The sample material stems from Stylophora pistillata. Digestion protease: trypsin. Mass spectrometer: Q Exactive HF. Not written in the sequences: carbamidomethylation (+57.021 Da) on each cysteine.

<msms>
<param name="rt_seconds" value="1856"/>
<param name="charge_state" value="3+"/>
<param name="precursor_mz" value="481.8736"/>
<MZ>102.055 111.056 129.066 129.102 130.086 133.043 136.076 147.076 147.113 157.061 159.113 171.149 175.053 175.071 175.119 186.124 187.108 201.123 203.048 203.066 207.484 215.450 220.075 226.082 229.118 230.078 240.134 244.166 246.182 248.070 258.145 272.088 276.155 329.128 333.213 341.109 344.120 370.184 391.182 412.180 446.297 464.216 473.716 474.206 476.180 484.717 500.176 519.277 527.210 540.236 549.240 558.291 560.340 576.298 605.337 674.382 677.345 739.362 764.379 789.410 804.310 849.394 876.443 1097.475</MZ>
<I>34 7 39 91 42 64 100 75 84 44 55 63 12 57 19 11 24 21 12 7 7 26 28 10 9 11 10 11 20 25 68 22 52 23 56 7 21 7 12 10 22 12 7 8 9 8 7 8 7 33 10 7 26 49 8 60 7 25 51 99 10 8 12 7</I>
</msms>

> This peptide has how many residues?
It has 12 residues.

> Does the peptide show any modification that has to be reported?
No reportable modification.

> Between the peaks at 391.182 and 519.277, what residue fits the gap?
The peaks are 128.095 apart, matching lysine (K) with residue mass 128.095.

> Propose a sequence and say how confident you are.
CSVENDYGKDEK
Conf.: high, 99%

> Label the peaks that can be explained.
102.055: E immonium
129.102: y1-H2O
130.086: y1-NH3
133.043: a1
136.076: Y immonium
147.113: y1
220.075: a2
248.070: b2
258.145: y2-H2O
276.155: y2
329.128: b3-H2O
370.184: y6++
391.182: y3
464.216: int DYGK
476.180: b4
484.717: y8++
519.277: y4
540.236: y9-H2O++
549.240: y9++
558.291: y5-H2O
576.298: y5
739.362: y6
1097.475: y9

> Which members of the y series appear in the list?
y1, y2, y3, y4, y5, y6, y8 and y9.

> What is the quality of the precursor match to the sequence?
The mass error is +0.4 ppm, as the calculated m/z is 481.8734.

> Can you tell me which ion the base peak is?
The m/z 136.076 peak is Y immonium, meaning the immonium ion of tyrosine.